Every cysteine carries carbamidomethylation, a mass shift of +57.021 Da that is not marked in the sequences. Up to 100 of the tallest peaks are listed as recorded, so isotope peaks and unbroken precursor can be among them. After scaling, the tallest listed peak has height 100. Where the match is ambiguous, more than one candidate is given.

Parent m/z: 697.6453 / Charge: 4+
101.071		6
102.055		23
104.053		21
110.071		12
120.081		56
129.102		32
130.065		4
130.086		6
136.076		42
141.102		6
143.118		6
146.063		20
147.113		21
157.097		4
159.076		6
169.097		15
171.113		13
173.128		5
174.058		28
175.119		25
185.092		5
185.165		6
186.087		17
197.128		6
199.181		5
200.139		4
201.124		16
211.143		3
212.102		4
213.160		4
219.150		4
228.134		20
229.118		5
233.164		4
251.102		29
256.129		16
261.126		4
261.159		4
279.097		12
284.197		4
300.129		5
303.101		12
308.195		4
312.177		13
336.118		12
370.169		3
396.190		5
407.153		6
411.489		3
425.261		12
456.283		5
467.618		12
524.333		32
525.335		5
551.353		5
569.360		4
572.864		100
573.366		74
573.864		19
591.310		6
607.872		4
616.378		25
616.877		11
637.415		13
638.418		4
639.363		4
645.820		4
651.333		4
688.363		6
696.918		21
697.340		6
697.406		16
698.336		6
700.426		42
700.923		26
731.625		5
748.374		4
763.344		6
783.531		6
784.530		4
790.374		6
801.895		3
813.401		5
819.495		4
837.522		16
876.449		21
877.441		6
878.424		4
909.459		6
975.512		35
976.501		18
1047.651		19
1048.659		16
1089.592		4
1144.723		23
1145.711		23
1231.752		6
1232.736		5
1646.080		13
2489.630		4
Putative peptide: DYGALKDIVINANPASPPLSLLVLHR picked at isotope +1
Reliability: good, 85%
Not ruled out: none close
PTMs: none | Formula: C127H208N34O36 | Calculated monoisotopic mass: 2785.5490 Da | Intensity explained: 62% | Backbone bonds with an ion: 15 of 25 | Taxon: Homo sapiens | Residues the ladder does not order: D1-Y2, L5-I8, I10-N13, P14-A15, P18-L19, S20-L21
Peak labels: [(175.12, "y1 +R"), (312.18, "y2 +H"), (425.26, "y3 +L"), (524.33, "y4 +V"), (637.42, "y5 +L"), (837.52, "y7 +SL"), (1047.65, "y9 +PL"), (1144.72, "y10 +P"), (572.86, "y10^2"), (1231.75, "y11 +S"), (616.38, "y11^2"), (700.43, "y13^2 +PA"), (279.10, "b2 +DY"), (336.12, "b3 +G"), (407.15, "b4 +A"), (876.45, "b8"), (975.51, "b9 +V"), (607.87, "y11-NH3^2"), (813.40, "b16-NH3^2"), (251.10, "a2"), (141.10, "internal PA-CO"), (157.10, "internal SP-CO"), (159.08, "internal AS"), (169.10, "internal PA"), (173.13, "internal LS-CO"), (185.09, "internal SP"), (185.17, "internal IV-CO"), (186.09, "internal NA"), (200.14, "internal IN-CO"), (201.12, "internal LS"), (211.14, "internal PL"), (212.10, "internal NP"), (213.16, "internal IV"), (228.13, "internal IN"), (229.12, "internal DI"), (256.13, "internal PAS"), (300.13, "internal NAN"), (308.20, "internal PPL"), (370.17, "internal NPAS"), (456.28, "internal KDIV"), (110.07, "imm. H"), (136.08, "imm. Y"), (525.34, "y4 iso1"), (573.37, "y10^2 iso1"), (573.86, "y10^2 iso2"), (616.88, "y11^2 iso1"), (638.42, "y5 iso1"), (700.92, "y13^2 iso1"), (1048.66, "y9 iso1")]

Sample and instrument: The sample was sourced from Homo sapiens. Peptides were produced with trypsin as the protease. Peptide fragmentation: HCD.